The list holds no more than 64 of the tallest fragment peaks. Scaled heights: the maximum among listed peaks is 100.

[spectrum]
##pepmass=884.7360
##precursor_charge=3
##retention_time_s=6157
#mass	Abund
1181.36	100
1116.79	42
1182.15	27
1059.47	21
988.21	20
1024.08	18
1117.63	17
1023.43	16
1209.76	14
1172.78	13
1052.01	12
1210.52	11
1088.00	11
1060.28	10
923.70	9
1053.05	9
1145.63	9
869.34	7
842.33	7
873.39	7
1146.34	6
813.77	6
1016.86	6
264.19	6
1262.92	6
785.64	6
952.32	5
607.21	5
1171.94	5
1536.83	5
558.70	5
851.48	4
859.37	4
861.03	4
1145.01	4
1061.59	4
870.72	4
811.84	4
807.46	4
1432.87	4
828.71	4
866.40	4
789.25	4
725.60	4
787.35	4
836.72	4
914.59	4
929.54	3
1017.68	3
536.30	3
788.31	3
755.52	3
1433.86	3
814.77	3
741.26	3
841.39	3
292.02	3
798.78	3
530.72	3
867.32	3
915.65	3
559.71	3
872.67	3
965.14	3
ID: [Carbamidomethyl]-AYEDAAEEFHPYIPFFATFDSK
Confidence: 0.75
Peak labels:
y9: 1059.47
y12 +PYI: 1432.87
y13++ +H: 785.64
y15++ +EF: 923.70
y16++ +E: 988.21
y17++ +A: 1023.43
y19++ +DA: 1116.79
y20++ +E: 1181.36
b2 +[Carbamidomethyl]-AY: 292.02
b4 +ED: 536.30
b5 +A: 607.21
b7 +AE: 807.46
b20++: 1209.76
a2: 264.19
y9 M+1: 1060.28
y12 M+1: 1433.86

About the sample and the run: Taxonomy: Mus musculus. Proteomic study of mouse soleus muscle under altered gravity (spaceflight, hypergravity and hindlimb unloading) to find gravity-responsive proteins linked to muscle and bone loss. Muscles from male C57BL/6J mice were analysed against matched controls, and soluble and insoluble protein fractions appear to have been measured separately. Sample conditions: strain: C57BL/6J; material: soleus muscle; treatment: hypergravity. The digesting enzyme was trypsin. The experiment used LTQ Orbitrap Elite as its mass spectrometer. The fragment scans are low resolution (about ±0.5 m/z).